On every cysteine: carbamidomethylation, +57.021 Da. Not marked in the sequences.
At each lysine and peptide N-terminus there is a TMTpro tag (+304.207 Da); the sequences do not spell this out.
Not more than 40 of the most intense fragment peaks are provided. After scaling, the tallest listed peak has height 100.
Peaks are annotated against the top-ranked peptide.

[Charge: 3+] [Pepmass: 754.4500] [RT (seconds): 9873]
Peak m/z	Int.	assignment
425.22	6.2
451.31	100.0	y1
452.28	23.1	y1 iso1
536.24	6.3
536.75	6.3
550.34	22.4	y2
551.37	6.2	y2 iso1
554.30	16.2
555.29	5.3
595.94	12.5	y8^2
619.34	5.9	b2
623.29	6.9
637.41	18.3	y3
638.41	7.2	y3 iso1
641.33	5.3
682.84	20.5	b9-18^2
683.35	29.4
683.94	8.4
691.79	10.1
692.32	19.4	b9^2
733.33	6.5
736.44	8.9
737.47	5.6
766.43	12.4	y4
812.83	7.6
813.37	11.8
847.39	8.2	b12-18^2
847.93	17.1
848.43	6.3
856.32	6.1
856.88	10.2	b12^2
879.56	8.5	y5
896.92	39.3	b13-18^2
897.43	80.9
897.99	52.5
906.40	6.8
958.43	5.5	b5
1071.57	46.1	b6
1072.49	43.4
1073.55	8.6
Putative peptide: QWPELIPTLIESVK
Estimated confidence: near certain, 99%
Monoisotopic mass: 2260.3328 Da
Matched intensity: 50%
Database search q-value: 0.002
Order not shown by the fragments: Q1-W2, P3-L5, P7-L9

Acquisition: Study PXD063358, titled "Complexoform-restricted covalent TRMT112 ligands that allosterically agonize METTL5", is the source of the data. The sample was prepared from Homo sapiens. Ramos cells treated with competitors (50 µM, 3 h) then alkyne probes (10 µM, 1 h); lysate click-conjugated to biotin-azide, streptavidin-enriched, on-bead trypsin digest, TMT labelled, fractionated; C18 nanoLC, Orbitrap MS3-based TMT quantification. Sample details: strain: Ramos; material: cells; extract: streptavidin enrichment of probe-labelled proteins (protein-directed ABPP); method: TMT multiplex, MS3, Orbitrap; multiplexed conditions: DMSO or competitors FWG-1A, FWG-1B, FWG-2A, FWG-2B (50 µM, 3 h) followed by alkyne probes FWG-3A, FWG-3B, FWG-4A, FWG-4B (10 µM, 1 h); fraction: 09. Proteins were digested with trypsin. Ions fragmented via CID. The fragment scans are low resolution (about ±0.5 m/z).